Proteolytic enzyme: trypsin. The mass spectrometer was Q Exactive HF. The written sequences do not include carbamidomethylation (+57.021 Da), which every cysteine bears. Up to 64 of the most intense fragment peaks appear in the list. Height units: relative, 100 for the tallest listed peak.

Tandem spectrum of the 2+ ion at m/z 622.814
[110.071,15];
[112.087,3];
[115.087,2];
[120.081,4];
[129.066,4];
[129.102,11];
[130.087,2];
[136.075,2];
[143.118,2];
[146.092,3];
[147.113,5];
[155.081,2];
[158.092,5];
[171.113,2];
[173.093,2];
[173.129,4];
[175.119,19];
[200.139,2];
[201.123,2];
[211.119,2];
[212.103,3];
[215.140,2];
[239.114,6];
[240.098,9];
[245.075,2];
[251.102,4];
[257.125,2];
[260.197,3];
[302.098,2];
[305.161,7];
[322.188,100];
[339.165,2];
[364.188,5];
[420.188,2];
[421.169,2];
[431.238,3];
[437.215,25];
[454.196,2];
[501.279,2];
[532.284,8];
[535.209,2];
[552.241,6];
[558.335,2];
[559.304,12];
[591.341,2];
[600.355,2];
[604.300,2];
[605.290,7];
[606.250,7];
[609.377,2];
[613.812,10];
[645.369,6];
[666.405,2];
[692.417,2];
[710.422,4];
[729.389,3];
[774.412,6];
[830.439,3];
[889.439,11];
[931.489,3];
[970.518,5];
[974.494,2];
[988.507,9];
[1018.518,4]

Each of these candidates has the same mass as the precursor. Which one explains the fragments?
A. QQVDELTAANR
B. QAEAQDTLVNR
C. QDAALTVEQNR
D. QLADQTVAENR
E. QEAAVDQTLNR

Best fit: A
Ion matches (b and y): 8 for A, 1 for B, 2 for C, 1 for D and 1 for E.

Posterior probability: 99%
Interpreted peaks: 112.087 -> imm R-NH3, 158.092 -> y1-NH3, 175.119 -> y1, 239.114 -> b2-H2O, 240.098 -> b2-NH3, 257.125 -> b2, 339.165 -> b3-NH3, 431.238 -> y4, 454.196 -> b4-NH3, 532.284 -> y5, 613.812 -> parent-H2O++, 645.369 -> y6, 774.412 -> y7, 889.439 -> y8, 988.507 -> y9